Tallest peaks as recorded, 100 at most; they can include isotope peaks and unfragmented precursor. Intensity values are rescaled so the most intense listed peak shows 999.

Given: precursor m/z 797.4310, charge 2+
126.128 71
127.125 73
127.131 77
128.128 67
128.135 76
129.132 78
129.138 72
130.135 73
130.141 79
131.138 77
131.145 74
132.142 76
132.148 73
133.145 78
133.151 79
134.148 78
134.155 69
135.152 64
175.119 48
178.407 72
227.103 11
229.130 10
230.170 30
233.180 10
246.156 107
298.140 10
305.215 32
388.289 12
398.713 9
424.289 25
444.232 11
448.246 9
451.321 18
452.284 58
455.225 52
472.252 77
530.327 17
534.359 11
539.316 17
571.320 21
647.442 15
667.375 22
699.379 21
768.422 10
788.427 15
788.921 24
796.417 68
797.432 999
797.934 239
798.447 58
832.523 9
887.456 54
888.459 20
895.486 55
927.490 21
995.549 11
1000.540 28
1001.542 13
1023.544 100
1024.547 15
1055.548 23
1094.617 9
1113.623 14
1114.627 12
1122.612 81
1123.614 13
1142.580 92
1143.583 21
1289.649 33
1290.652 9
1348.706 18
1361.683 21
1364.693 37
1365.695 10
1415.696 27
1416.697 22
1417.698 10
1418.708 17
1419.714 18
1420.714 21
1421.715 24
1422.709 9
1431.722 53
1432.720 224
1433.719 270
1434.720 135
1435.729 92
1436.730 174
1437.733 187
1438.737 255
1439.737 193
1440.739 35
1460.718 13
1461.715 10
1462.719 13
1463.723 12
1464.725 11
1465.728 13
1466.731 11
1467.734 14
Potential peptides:
1. (tmtpro)-FSQEVQVPEAR	almost certain
Chemical formula: C64[13C]7H113N17[15N]2O22
Theoretical neutral mass: 1592.8483 Da
Cleavages seen: 8 of 10
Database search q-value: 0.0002
Source protein: Ribonucleoside-diphosphate reductase subunit M2 B (RRM2B, Q7LG56)
Position in protein: 111-121
Species: Homo sapiens
Residues the ladder does not order: E4-V5, P8-E9
Interpreted peaks: 126.128 reporter ion; 127.125 reporter ion; 127.131 reporter ion; 128.128 reporter ion; 128.135 reporter ion; 129.132 reporter ion; 129.138 reporter ion; 130.135 reporter ion; 130.141 reporter ion; 131.138 reporter ion; 131.145 reporter ion; 132.142 reporter ion; 132.148 reporter ion; 133.145 reporter ion; 133.151 reporter ion; 134.148 reporter ion; 134.155 reporter ion; 135.152 reporter ion; 175.119 y1; 229.130 y2-NH3; 246.156 y2; 298.140 PEA internal; 305.215 intact tag; 424.289 a1; 452.284 b1; 455.225 y4-NH3; 472.252 y4; 539.316 b2; 571.320 y5; 667.375 b3; 699.379 y6; 788.427 prec-H2O²⁺; 788.921 prec-NH3²⁺; 797.432 prec²⁺; 797.934 prec²⁺ M+1; 895.486 b5; 927.490 y8; 995.549 a6; 1023.544 b6; 1024.547 b6 M+1; 1055.548 y9; 1094.617 a7; 1122.612 b7; 1123.614 b7 M+1; 1142.580 y10; 1143.583 y10 M+1; 1348.706 b9

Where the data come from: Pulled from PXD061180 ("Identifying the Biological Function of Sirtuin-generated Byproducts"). Taxon: Homo sapiens. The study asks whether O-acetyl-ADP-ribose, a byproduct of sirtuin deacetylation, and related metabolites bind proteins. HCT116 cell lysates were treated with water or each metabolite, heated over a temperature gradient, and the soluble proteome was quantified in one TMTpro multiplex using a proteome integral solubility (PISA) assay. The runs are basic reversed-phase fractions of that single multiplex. Sample conditions: strain: HCT116; material: cell lysate; extract: soluble fraction after 48-58 °C heat gradient; multiplexed treatments: water control, O-acetyl-ADP-ribose, ADP-ribose, nicotinamide, NAD, AMP (1 mM each). Protease: trypsin. Tandem mass spectra were obtained on Orbitrap Fusion Lumos by means of HCD fragmentation.